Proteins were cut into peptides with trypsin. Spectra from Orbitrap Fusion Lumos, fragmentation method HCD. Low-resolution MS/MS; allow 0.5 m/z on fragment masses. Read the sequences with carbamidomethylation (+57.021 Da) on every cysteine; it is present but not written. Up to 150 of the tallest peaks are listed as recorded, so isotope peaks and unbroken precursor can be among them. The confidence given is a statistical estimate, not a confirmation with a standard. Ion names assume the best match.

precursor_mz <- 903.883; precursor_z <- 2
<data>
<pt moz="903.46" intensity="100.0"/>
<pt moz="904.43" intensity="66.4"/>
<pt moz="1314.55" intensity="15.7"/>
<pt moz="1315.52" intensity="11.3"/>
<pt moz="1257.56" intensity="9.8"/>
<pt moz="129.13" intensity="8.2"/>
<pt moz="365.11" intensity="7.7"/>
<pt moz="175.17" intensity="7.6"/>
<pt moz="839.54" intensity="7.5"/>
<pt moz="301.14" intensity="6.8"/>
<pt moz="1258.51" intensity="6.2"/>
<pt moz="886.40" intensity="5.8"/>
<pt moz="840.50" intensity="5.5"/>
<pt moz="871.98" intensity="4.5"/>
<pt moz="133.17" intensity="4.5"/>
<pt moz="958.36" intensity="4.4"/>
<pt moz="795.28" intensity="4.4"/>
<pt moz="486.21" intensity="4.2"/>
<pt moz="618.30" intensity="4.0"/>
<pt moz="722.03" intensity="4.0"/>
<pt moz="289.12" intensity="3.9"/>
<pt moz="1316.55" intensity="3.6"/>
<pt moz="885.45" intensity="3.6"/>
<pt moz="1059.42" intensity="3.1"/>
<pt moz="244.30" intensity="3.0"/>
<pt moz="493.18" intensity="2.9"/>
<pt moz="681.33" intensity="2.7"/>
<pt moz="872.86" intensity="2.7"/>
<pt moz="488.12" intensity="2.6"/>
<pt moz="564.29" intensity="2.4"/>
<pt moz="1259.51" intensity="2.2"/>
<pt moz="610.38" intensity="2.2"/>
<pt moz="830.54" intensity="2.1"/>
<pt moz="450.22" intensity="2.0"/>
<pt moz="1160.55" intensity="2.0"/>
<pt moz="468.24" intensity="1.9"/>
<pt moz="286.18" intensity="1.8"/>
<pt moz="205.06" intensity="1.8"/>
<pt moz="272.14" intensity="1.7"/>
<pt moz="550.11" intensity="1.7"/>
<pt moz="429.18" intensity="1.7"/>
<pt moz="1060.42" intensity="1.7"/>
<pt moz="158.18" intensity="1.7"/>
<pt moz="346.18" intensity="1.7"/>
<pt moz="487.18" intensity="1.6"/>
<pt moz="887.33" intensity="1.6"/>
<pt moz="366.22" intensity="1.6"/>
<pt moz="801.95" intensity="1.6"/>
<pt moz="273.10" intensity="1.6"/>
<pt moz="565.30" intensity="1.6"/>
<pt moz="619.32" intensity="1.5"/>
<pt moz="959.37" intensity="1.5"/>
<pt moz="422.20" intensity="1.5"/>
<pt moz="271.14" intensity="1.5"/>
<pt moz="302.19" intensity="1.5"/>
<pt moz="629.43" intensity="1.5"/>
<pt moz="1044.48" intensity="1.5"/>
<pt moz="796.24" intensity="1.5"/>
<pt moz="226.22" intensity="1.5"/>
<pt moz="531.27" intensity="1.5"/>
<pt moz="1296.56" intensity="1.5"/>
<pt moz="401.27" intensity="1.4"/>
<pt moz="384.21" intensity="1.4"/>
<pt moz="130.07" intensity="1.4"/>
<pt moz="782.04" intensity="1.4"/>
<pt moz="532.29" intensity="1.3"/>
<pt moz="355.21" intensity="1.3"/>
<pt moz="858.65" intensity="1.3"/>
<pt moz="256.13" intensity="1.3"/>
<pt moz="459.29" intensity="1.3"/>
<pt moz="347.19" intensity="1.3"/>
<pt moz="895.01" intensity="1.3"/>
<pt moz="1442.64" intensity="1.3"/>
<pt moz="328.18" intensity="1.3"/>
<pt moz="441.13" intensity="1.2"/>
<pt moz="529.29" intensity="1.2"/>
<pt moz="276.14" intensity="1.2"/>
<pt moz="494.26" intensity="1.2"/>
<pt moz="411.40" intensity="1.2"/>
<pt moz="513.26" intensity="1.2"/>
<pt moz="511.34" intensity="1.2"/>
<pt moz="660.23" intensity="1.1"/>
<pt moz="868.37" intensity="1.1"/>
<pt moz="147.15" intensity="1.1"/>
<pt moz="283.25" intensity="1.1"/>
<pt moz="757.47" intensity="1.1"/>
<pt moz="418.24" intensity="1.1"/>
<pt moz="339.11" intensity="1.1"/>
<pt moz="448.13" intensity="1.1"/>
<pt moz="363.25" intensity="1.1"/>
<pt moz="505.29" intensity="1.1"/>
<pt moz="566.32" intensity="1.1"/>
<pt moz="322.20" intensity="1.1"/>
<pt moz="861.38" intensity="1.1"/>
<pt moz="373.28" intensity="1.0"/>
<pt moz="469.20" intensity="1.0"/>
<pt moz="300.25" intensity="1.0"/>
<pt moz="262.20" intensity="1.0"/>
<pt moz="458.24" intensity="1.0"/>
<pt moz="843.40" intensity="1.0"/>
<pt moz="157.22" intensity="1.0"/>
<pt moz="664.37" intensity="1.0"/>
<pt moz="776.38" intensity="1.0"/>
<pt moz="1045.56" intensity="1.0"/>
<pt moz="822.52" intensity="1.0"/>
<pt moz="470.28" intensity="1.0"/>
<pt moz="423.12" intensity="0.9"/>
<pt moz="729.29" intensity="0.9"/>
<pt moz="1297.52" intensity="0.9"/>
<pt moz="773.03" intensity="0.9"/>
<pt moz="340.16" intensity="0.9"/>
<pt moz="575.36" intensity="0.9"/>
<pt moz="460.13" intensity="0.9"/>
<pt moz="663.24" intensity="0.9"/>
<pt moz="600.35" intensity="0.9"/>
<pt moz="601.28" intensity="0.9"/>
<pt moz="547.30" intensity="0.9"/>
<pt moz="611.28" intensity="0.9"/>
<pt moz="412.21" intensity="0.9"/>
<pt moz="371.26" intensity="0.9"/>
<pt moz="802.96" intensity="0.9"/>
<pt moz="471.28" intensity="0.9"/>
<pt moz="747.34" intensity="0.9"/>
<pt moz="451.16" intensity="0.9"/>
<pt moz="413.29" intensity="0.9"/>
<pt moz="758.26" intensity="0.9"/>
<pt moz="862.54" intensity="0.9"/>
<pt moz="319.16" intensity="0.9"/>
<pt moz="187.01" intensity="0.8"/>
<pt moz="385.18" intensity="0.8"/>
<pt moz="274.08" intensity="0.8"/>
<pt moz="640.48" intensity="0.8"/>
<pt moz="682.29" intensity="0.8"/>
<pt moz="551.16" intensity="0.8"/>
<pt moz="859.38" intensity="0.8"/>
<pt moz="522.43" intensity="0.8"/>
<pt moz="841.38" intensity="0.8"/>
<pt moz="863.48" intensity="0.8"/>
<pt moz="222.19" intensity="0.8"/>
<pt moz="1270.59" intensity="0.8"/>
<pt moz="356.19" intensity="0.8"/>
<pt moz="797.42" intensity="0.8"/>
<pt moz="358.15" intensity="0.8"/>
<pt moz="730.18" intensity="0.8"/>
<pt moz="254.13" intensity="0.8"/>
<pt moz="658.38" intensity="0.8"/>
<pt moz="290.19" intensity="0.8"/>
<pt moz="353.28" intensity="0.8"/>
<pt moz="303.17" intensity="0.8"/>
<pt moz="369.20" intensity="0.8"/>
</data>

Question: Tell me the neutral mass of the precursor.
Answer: Neutral mass = 2 × (m/z − 1.00728) = 1805.751 Da.

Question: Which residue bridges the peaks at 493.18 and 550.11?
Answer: A gap of 56.93 fits glycine (G), residue mass 57.02.

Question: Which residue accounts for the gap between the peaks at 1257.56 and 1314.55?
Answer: For a gap of 56.99, the match is glycine (G), with residue mass 57.02.

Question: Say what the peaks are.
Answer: 175.17 = y1 +R, 276.14 = y2 +T, 363.25 = y3 +S, 450.22 = y4 +S, 610.38 = y5 +C, 681.33 = y6 +A, 795.28 = y7 +N, 958.36 = y8 +Y, 1059.42 = y9 +T, 1160.55 = y10 +T, 1257.56 = y11 +P, 629.43 = y11 2+, 1314.55 = y12 +G, 1442.64 = y13 +K, 722.03 = y13 2+, 801.95 = y14 2+ +C, 830.54 = y15 2+ +G, 205.06 = b2 +M[Oxidation]G, 365.11 = b3 +C, 493.18 = b4 +K, 550.11 = b5 +G, 346.18 = y3-NH3, 663.24 = y6-H2O, 1296.56 = y12-H2O, 187.01 = b2-H2O, 895.01 = p-H2O 2+, 366.22 = b3 iso1, 494.26 = b4 iso1, 551.16 = b5 iso1, 611.28 = y5 iso1, 682.29 = y6 iso1, 796.24 = y7 iso1, 959.37 = y8 iso1, 1060.42 = y9 iso1, 1258.51 = y11 iso1, 1315.52 = y12 iso1

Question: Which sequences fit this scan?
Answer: M[Oxidation]GCKGPTTYNACSSTR
Probability correct: 0.99

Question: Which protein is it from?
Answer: Hydrogenase-1 small chain (hyaA, P69739), residues 264 to 279.

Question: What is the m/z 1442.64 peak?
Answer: m/z 1442.64 is labelled y13, which refers to the last 13 residues (KGPTTYNACSSTR), charge 1+.

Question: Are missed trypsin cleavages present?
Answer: Cleavage was missed after K4, for a total of 1.